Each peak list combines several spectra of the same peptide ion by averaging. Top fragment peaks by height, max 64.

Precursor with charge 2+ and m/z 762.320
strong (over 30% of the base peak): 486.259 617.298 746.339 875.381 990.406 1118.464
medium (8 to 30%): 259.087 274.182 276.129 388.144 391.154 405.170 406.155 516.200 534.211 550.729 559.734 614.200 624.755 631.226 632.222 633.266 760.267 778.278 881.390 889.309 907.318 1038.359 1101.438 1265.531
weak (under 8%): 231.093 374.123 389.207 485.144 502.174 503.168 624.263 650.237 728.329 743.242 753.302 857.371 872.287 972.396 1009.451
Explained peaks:
* 231.093 = a_2
* 259.087 = b_2
* 274.182 = y_2
* 276.129 = internal-FQ
* 388.144 = b_3-18
* 389.207 = y_3
* 391.154 = internal-FQD
* 405.170 = internal-EFQ
* 406.155 = b_3
* 486.259 = y_4
* 502.174 = internal-QDEE
* 516.200 = b_4-18
* 534.211 = b_4
* 550.729 = y_9-18^2
* 559.734 = y_9^2
* 617.298 = y_5
* 624.263 = y_10-18^2
* 624.755 = y_10-17^2
* 631.226 = b_5-18
* 632.222 = b_5-18 M+1
* 633.266 = y_10^2
* 728.329 = y_6-18
* 746.339 = y_6
* 753.302 = precursor-18^2
* 760.267 = b_6-18
* 778.278 = b_6
* 857.371 = y_7-18
* 875.381 = y_7
* 889.309 = b_7-18
* 907.318 = b_7
* 972.396 = y_8-18
* 990.406 = y_8
* 1038.359 = b_8
* 1101.438 = y_9-17
* 1118.464 = y_9
* 1265.531 = y_10
First choice: EEFQDEEMPDVR - 99%
PTMs: none
Calculated monoisotopic mass: 1522.6246 Da
Backbone bonds with an ion: 9 of 11
Order not fixed by the main ion series: V11-R12

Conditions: Species: Zea mays. Fragmentation type: CID.